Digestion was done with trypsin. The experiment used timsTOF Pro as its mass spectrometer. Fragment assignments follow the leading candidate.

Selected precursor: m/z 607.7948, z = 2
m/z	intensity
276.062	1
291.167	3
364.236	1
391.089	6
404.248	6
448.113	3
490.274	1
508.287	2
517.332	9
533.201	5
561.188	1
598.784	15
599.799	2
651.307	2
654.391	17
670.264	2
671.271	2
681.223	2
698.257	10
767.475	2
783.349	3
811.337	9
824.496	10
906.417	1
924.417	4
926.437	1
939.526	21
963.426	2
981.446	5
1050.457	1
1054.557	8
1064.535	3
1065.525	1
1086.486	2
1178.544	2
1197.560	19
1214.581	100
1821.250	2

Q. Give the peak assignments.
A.
mz,ion
291.167,y3
404.248,y4
517.332,y5
654.391,y6
767.475,y7
824.496,y8
939.526,y9
1054.557,y10
276.062,b2
391.089,b3
448.113,b4
561.188,b5
698.257,b6
811.337,b7
924.417,b8
981.446,b9
906.417,b8-H2O
963.426,b9-H2O
1050.457,b10-H2O
533.201,a5
598.784,parent-H2O²⁺
1214.581,parent
364.236,int(LHL)

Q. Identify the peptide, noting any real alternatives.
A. C(+57.02)DDGLHLLGSK [0.99]

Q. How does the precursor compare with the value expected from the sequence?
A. A theoretical m/z of 607.7953 puts the error at -0.9 ppm.

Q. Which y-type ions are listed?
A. y3, y4, y5, y6, y7, y8, y9 and y10.

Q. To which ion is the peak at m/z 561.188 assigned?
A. The ion b5 accounts for m/z 561.188: the first 5 residues (CDDGL), charge 1+.